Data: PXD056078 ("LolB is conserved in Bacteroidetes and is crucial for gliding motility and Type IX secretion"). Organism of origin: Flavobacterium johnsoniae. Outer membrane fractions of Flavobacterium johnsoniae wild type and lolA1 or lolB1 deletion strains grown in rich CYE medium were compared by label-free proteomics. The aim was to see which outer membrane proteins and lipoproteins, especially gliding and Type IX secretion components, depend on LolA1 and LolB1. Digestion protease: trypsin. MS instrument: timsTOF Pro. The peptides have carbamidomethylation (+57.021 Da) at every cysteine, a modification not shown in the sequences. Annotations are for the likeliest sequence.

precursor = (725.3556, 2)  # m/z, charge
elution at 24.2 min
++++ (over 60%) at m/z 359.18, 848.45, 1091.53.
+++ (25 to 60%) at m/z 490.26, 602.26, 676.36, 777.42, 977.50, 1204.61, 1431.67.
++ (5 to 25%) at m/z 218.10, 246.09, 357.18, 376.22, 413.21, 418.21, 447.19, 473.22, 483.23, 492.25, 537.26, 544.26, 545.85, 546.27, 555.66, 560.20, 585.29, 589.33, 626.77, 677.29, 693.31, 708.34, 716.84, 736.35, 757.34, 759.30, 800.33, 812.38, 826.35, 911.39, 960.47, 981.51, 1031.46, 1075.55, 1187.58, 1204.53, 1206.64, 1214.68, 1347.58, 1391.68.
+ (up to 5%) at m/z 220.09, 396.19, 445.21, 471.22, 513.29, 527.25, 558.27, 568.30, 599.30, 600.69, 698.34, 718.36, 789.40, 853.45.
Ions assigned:
- 218.10: a2
- 246.09: b2
- 357.18: int(INE)
- 359.18: b3
- 376.22: y4
- 473.22: b4
- 490.26: y5
- 537.26: y11-18^2
- 546.27: y11^2
- 589.33: y6
- 602.26: b5
- 676.36: y7
- 716.84: precursor-17^2
- 777.42: y8
- 848.45: y9
- 960.47: y10-17
- 977.50: y10
- 1091.53: y11
- 1187.58: y12-17
- 1204.61: y12
Sequence: NMINEATSVNTAGK, confident, 99%
Mods: none
Chemical formula: C58H100N18O23S
Theoretical neutral mass: 1448.6929 Da
Precursor error: +2.6 ppm
Explained intensity: 64%
Bond coverage: 9 of 13
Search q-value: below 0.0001
Species: Flavobacterium johnsoniae
Neutral mass: 1448.697 Da
Residues whose order the peaks leave open: N1-M2, T11-K14